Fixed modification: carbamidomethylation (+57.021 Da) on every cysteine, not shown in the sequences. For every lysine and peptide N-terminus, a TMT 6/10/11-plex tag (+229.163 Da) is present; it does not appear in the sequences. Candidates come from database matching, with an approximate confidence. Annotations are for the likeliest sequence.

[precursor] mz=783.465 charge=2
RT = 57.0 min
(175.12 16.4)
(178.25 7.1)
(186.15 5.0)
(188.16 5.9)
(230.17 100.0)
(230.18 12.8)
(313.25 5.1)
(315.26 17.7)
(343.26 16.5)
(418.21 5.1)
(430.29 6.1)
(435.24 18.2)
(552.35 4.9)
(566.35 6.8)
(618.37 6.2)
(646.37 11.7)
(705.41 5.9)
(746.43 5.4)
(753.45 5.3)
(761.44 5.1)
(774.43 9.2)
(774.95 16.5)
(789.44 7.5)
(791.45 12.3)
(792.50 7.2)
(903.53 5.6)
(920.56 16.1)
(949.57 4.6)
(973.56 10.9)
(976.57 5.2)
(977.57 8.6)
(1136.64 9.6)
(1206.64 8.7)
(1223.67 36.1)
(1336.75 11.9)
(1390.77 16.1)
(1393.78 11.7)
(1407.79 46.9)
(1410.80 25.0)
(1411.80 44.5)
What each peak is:
* 175.12 = y1
* 435.24 = y3
* 792.50 = y4
* 920.56 = y5
* 1136.64 = y7
* 1223.67 = y8
* 343.26 = b1
* 430.29 = b2
* 646.37 = b4
* 774.43 = b5
* 566.35 = b6²⁺
* 418.21 = y3-NH3
* 903.53 = y5-NH3
* 1206.64 = y8-NH3
* 315.26 = a1
* 618.37 = a4
* 746.43 = a5
* 774.95 = precursor-NH3²⁺
* 230.17 = tag ion
First choice: ISSEQKPYR
Estimated probability: 99%
PTMs: only the fixed ones
Calculated mass: 1564.8979 Da
Explained intensity: 55%
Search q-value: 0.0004
Order not shown by the fragments: S3-E4, P7-Y8

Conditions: The specimen is from Desulfitobacterium hafniense DCB-2. Sample details: strain: DCB-2; material: cells; extract: OFF-Gel peptide fraction; fraction: 12. Digestion of the proteins employed trypsin. Instrument and fragmentation method: Orbitrap Fusion Lumos, HCD.